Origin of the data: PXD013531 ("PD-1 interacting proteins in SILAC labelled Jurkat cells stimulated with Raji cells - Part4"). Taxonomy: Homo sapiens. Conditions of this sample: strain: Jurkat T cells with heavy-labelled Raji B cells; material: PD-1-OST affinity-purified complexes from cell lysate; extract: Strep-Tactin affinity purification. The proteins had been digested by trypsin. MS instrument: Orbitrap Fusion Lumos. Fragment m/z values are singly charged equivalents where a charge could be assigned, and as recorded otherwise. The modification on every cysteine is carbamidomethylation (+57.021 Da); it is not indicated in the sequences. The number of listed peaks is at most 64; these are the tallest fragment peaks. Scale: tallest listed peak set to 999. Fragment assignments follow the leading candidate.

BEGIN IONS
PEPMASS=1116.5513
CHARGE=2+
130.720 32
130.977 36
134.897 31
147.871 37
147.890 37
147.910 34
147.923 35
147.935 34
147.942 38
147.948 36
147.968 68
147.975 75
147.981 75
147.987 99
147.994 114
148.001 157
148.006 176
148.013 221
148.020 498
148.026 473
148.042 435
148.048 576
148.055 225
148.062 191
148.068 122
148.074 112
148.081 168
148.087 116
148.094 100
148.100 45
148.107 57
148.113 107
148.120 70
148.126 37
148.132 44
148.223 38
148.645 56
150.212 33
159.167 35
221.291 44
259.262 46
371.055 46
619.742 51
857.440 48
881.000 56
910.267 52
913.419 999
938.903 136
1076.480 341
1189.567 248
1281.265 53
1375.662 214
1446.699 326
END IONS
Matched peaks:
* 913.42 = y8
* 1076.48 = y9
* 1189.57 = y10
* 1375.66 = y12
* 1446.70 = y13
* 857.44 = b9
Assignment: SVNSLDGLASVLYPGCDTLDK(+8)
Estimated confidence: moderate
Measured neutral mass: 2231.088 Da